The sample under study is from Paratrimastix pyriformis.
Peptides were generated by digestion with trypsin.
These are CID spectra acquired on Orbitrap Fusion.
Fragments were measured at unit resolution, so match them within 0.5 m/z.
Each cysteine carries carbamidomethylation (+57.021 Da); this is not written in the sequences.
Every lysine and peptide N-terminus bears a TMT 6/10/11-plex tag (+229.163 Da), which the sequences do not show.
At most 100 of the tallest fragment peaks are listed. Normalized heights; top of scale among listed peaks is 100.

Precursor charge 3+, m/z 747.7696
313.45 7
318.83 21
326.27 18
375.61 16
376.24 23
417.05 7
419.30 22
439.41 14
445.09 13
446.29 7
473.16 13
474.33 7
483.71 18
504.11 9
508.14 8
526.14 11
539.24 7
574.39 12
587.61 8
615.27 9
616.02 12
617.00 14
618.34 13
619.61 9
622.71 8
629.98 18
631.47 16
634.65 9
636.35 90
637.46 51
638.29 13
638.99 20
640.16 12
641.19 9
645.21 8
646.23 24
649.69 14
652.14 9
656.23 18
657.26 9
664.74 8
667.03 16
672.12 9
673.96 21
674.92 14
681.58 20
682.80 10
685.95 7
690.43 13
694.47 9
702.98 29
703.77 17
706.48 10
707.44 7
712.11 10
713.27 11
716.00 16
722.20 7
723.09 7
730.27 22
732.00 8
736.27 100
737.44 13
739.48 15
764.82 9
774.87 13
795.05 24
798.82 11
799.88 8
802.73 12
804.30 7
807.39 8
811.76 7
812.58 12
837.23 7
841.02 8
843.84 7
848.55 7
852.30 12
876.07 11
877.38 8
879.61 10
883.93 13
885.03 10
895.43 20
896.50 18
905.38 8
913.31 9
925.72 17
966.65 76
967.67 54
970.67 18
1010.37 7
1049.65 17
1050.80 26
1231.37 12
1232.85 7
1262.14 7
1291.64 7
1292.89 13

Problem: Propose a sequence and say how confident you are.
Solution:
* IGPLGDLAPLDLSNPYK [0.99]

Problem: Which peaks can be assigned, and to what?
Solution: y3 = 636.35, b8 = 966.65, b8+i = 967.67, b12^2 = 702.98, y1 = 376.24, y3^2 = 318.83, y10^2 = 673.96, b7 = 895.43, b8^2 = 483.71, y3-H2O = 618.34, b15^2 = 852.30, y2 = 539.24, b11 = 1291.64

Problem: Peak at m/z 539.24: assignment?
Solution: m/z 539.24 represents y2, namely the last 2 residues (YK), charge 1+.

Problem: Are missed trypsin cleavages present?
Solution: No missed cleavages.